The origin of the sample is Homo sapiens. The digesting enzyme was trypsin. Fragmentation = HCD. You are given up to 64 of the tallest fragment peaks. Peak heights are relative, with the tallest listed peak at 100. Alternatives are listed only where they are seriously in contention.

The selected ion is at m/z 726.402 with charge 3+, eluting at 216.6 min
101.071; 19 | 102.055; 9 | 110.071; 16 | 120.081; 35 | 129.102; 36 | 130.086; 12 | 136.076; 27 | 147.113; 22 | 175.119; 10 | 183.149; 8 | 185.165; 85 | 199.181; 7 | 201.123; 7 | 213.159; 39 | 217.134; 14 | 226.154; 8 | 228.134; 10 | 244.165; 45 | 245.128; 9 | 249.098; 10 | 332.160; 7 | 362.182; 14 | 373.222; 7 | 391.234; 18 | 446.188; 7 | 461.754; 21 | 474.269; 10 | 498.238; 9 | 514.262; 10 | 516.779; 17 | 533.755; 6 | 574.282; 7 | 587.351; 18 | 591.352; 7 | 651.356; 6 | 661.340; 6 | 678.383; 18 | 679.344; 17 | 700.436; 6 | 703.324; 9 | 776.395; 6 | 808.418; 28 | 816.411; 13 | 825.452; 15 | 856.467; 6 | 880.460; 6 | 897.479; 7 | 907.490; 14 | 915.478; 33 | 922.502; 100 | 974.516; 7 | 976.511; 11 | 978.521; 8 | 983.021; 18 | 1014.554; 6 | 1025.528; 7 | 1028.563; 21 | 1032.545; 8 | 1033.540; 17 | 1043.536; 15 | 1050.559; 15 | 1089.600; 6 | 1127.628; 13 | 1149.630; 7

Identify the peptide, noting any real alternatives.
IVSTQEKELVQPFSSLFPK
Confidence: 0.99

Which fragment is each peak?
  101.071 immonium Q
  102.055 immonium E
  120.081 immonium F
  129.102 y1-H2O
  130.086 y1-NH3
  147.113 y1
  185.165 a2
  201.123 internal SL
  213.159 b2
  217.134 internal PF-CO
  226.154 y2-H2O
  228.134 internal VQ
  244.165 y2
  245.128 internal PF
  332.160 internal PFS
  373.222 y3-H2O
  391.234 y3
  446.188 internal STQE
  461.754 y8(2+)
  516.779 y9-H2O(2+)
  591.352 y5
  678.383 y6
  679.344 internal PFSSLF
  808.418 y7-NH3
  825.452 y7
  880.460 y15-NH3(2+)
  915.478 b8
  922.502 y8
  974.516 y17-NH3(2+)
  983.021 y17(2+)
  1028.563 b9
  1032.545 y18(2+)
  1033.540 y9-NH3
  1050.559 y9
  1127.628 b10
  1149.630 y10

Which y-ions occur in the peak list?
y1, y2, y3, y5, y6, y7, y8, y9, y10, y17 and y18.